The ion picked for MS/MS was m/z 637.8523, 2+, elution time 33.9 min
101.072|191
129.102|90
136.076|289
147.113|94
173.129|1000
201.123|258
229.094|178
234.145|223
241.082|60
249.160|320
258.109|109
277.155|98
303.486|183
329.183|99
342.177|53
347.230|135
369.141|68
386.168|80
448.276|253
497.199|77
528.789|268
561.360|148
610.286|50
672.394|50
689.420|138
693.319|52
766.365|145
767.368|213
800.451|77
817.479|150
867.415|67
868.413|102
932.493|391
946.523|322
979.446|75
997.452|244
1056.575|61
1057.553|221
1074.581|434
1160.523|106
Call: TVQEQQLTLSK [high]
Modified residues: none; Formula: C54H95N15O20; Backbone bonds with an ion: 9 of 10; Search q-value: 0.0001; Measured neutral mass: 1273.690 Da
Matched peaks:
101.072|191 immonium Q
129.102|90 y1-H2O
136.076|289 unassigned
147.113|94 y1
173.129|1000 a2
201.123|258 b2
229.094|178 unassigned
234.145|223 y2
241.082|60 unassigned
249.160|320 unassigned
258.109|109 QE internal
277.155|98 unassigned
303.486|183 unassigned
329.183|99 b3
342.177|53 unassigned
347.230|135 y3
369.141|68 unassigned
386.168|80 QEQ internal
448.276|253 y4
497.199|77 unassigned
528.789|268 y9-H2O(2+)
561.360|148 y5
610.286|50 unassigned
672.394|50 y6-NH3
689.420|138 y6
693.319|52 unassigned
766.365|145 unassigned
767.368|213 unassigned
800.451|77 y7-NH3
817.479|150 y7
867.415|67 unassigned
868.413|102 unassigned
932.493|391 unassigned
946.523|322 y8
979.446|75 unassigned
997.452|244 unassigned
1056.575|61 y9-H2O
1057.553|221 y9-NH3
1074.581|434 y9
1160.523|106 unassigned

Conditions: Origin (species): Drosophila melanogaster. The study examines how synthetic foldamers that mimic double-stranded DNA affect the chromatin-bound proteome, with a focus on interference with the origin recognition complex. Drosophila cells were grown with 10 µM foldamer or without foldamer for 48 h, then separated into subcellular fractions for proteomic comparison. The enzyme used for digestion was trypsin. Fragmentation was carried out by HCD, with Q Exactive HF as the instrument.